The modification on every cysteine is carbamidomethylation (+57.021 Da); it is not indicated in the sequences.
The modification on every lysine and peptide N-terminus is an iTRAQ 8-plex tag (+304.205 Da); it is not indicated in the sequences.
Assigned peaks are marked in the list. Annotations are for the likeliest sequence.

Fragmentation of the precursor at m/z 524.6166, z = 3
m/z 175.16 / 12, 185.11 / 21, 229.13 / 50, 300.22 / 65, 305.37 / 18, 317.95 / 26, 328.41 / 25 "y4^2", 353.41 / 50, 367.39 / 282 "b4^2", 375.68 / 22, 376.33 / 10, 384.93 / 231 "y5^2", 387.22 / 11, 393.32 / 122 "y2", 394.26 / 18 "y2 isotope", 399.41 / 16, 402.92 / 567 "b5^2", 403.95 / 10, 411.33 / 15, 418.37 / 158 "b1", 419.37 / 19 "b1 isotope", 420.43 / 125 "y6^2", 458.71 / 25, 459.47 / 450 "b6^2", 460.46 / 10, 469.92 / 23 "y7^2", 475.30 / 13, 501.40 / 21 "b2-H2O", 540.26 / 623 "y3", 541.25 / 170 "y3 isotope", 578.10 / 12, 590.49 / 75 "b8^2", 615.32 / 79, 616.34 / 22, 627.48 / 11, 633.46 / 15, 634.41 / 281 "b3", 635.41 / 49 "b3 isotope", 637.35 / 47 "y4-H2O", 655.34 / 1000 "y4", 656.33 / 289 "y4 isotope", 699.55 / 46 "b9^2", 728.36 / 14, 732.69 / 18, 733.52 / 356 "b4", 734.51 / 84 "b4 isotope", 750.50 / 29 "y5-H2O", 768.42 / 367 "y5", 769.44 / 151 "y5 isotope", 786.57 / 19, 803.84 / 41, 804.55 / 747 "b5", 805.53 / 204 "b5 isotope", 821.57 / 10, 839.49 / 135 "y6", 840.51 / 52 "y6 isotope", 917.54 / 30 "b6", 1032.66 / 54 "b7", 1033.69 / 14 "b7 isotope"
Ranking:
1) ITDVALDFW[Dioxidation]R (strong, 90%)
PTMs: dioxidation on W9
Precursor error: -1.2 ppm
Matched intensity: 92%
From protein: Torsin-1A (Tor1a, Q68G38)
Protein positions: 215-224
Order taken from the database: T2-D3

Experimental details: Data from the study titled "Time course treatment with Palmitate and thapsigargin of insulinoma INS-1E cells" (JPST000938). The sample analysed here came from Rattus rattus. Experimental condition: material: INS-1E insulinoma cells; strain: INS-1E. Proteolysis: trypsin. Setup: LTQ Orbitrap Velos, CID. Fragment m/z values are accurate only to about 0.5.